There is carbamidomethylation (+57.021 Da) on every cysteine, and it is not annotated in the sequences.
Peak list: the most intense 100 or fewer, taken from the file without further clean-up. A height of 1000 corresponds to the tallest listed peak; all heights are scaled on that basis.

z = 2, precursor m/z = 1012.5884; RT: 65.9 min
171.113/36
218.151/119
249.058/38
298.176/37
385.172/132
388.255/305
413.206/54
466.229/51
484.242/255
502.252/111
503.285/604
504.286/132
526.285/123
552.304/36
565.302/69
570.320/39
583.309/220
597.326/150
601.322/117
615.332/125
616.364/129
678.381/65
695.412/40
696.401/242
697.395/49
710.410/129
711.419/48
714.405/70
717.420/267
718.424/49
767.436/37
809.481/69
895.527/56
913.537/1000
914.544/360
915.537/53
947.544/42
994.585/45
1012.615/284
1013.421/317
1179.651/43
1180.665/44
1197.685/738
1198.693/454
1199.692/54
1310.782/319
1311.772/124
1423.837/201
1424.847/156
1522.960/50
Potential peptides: {"VATETVLLGQVPVTIN[Deamidated]GIAK": "confident"}
Monoisotopic mass: 2023.1565 Da
Precursor mass error: +2.8 ppm
Intensity explained: 76%
Cleavages seen: 11 of 19
Neutral mass: 2023.162 Da
Annotated peaks: 171.113: b2, 218.151: y2, 298.176: internal PVT, 388.255: y4, 484.242: b5-H2O, 502.252: b5, 503.285: y5, 504.286: y5 13C, 526.285: internal PVTIN[Deamidated], 583.309: b6-H2O, 601.322: b6, 616.364: y6, 696.401: b7-H2O, 714.405: b7, 717.420: y7, 718.424: y7 13C, 809.481: b8-H2O, 895.527: y9-H2O, 913.537: y9, 914.544: y9 13C, 994.585: y10-H2O, 1180.665: y12-NH3, 1197.685: y12, 1198.693: y12 13C, 1199.692: y12 13C2, 1310.782: y13, 1423.837: y14, 1424.847: y14 13C

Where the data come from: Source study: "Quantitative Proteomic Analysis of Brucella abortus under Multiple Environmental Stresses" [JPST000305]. Organism(s): Brucella abortus. Sample conditions: strain: 104-M; material: cells. Digestion: trypsin. Mass spectrometer: Q Exactive.